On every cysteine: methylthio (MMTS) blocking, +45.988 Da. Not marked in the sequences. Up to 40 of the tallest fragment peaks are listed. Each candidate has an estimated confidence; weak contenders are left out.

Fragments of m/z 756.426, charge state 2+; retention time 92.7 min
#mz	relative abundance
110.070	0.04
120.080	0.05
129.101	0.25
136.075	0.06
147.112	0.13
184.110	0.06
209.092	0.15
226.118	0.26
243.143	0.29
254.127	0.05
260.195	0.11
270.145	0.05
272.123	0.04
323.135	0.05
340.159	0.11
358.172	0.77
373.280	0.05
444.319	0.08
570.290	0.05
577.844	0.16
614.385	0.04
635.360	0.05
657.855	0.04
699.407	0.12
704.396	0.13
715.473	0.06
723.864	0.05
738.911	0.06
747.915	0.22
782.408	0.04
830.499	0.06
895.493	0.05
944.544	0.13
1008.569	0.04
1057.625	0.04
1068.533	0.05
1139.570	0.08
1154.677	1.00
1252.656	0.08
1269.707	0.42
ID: NKDPLNDTAVALLK (very strong)
Modifications: none
Bonds covered: 11 of 13
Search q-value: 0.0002
Annotation:
  129.101 y1-H2O
  147.112 y1
  226.118 b2-NH3
  243.143 b2
  260.195 y2
  340.159 b3-H2O
  358.172 b3
  373.280 y3
  444.319 y4
  570.290 b11^2
  577.844 y11^2
  635.360 y12^2
  699.407 y13^2
  715.473 y7
  747.915 p-NH3^2
  830.499 y8
  944.544 y9
  1057.625 y10
  1068.533 b10
  1139.570 b11
  1154.677 y11
  1252.656 b12
  1269.707 y12

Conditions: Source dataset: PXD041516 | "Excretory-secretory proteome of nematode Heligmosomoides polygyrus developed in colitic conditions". The sample was obtained from Heligmosomoides polygyrus bakeri. The sample: material: excretory-secretory products; time: L4 stage (6 days post infection). Proteins were cut into peptides with trypsin. Source instrument: LTQ Orbitrap Elite.